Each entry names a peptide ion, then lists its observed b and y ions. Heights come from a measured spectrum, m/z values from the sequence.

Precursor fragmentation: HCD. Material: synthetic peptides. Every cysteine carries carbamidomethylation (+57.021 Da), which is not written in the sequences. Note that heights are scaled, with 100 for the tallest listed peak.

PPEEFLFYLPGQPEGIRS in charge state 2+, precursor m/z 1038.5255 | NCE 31
195.113 3 b2
262.151 3 y2
324.155 14 b3
432.257 10 y4
453.198 27 b4
600.266 22 b5
658.352 19 y6
713.350 25 b6
786.410 2 y7
843.432 6 y8
860.419 19 b7
940.485 100 y9
941.473 21 y16++
986.004 4 b17++
989.999 4 y17++
1023.482 16 b8
1053.569 31 y10
1136.566 21 b9
1216.632 34 y11
1363.700 35 y12
1418.699 3 b12
1476.785 14 y13
1623.853 6 y14
1644.794 1 b14
1752.896 3 y15
1881.938 2 y16
1978.991 1 y17

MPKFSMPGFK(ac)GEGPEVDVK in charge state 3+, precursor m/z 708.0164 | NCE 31
147.113 16 y1
246.181 29 y2
343.690 4 y6++
361.208 21 y3
372.200 6 y7++
460.277 15 y4
504.264 7 b4
550.285 12 y10++
589.319 2 y5
591.296 15 b5
597.296 9 b10++
623.819 1 y11++
686.372 22 y6
700.856 24 y13++
722.336 39 b6
743.393 51 y7
766.377 2 y14++
819.389 2 b7
872.436 16 y8
876.411 14 b8
929.457 100 y9
947.474 5 y17++
996.001 2 y18++
1023.479 18 b9
1099.563 22 y10
1193.585 2 b10
1246.631 2 y11
1303.653 5 y12
1400.706 2 y13

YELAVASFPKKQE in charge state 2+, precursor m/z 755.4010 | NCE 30
148.060 5 y1
276.119 8 y2
293.113 100 b2
404.214 18 y3
406.197 62 b3
467.753 5 y8++
477.234 45 b4
517.287 6 y9++
532.309 5 y4
552.806 12 y10++
576.303 11 b5
609.348 33 y11++
629.362 71 y5
647.340 5 b6
673.869 6 y12++
681.874 9 b12++
734.372 2 b7
776.430 21 y6
863.462 35 y7
881.440 1 b8
934.499 70 y8
1033.568 35 y9
1104.605 27 y10
1217.689 12 y11
1234.683 9 b11

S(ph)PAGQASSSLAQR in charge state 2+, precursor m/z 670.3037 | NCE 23
175.119 9 y1
265.058 13 b2
303.178 9 y2
336.096 36 b3
374.215 13 y3
393.117 10 b4
474.249 3 y9++
487.299 4 y4
502.760 8 y10++
521.176 21 b5
538.278 18 y11++
574.331 13 y5
586.805 9 y12++
592.213 13 b6
679.245 5 b7
748.395 60 y7
819.432 76 y8
947.490 29 y9
1004.512 100 y10
1075.549 8 y11
1165.489 4 b12

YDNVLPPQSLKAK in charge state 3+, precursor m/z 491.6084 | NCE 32
147.113 9 y1
218.150 6 y2
273.684 1 y5++
279.098 20 b2
346.245 5 y3
386.240 20 y7++
393.140 25 b3
434.766 100 y8++
459.329 4 y4
491.308 6 y9++
492.209 17 b4
546.361 17 y5
605.293 9 b5
674.420 8 y6
702.346 2 b6
771.472 47 y7
868.525 62 y8
981.609 7 y9

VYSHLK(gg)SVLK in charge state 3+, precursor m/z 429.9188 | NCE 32
147.113 70 y1
260.197 55 y2
263.139 6 b2
359.265 8 y3
446.297 29 y4
465.246 4 b7++
469.793 99 y7++
487.230 2 b4
513.309 100 y8++
571.322 1 b9++
594.840 81 y9++
600.314 3 b5
688.435 56 y5
801.519 75 y6
929.484 14 b7
938.578 14 y7
1025.610 6 y8

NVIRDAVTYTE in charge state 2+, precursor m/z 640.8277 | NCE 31
148.060 31 y1
214.119 12 b2
249.108 100 y2
384.722 1 b7++
412.171 7 y3
435.246 7 b8++
483.304 3 b4
513.219 4 y4
567.301 11 b10++
598.331 5 b5
669.368 12 b6
768.436 51 b7
869.484 46 b8
954.453 4 y8
1032.547 42 b9
1067.537 11 y9
1133.595 8 b10

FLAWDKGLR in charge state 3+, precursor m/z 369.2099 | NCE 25
175.119 3 y1
237.163 1 y4++
261.160 6 b2
294.677 3 y5++
345.224 14 y3
387.716 31 y6++
423.235 100 y7++
473.319 16 y4
479.777 41 y8++
588.346 38 y5
774.426 10 y6
845.463 2 y7

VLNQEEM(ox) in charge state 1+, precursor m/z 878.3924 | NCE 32
166.053 100 y1
213.160 71 b2
295.096 46 y2
327.203 51 b3
424.138 18 y3
455.261 46 b4
552.197 20 y4
584.304 43 b5